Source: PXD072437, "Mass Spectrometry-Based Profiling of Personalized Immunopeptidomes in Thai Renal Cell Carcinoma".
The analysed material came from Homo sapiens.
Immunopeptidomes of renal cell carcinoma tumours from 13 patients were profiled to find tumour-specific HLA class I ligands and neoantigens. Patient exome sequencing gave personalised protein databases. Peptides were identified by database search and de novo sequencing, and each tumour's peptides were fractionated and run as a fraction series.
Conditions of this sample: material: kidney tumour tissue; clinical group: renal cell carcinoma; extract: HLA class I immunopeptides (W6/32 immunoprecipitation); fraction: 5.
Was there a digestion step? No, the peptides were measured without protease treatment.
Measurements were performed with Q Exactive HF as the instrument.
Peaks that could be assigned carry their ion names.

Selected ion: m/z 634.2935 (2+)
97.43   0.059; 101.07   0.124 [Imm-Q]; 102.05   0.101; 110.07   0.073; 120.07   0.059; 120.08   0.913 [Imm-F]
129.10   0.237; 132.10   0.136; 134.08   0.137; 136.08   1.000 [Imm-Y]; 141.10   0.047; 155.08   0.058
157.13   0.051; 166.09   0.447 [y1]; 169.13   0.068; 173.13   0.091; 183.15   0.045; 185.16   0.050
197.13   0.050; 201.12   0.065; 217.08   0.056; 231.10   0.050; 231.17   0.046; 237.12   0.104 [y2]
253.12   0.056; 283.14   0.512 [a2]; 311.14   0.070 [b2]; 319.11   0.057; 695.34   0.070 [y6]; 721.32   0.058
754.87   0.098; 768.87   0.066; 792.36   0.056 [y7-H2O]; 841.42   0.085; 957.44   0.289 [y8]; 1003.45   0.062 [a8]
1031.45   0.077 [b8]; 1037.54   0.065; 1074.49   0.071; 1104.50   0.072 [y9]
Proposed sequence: YFFDRSSQAF (strong)
PTMs: none
Molecular formula: C60H78N14O17
Theoretical neutral mass: 1266.5669 Da
Mass error: +4.3 ppm
Matched intensity: 65%
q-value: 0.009
Protein's organism: Homo sapiens
Measured neutral mass: 1266.572 Da
Residues the ladder does not order: F3-D4, R5-Q8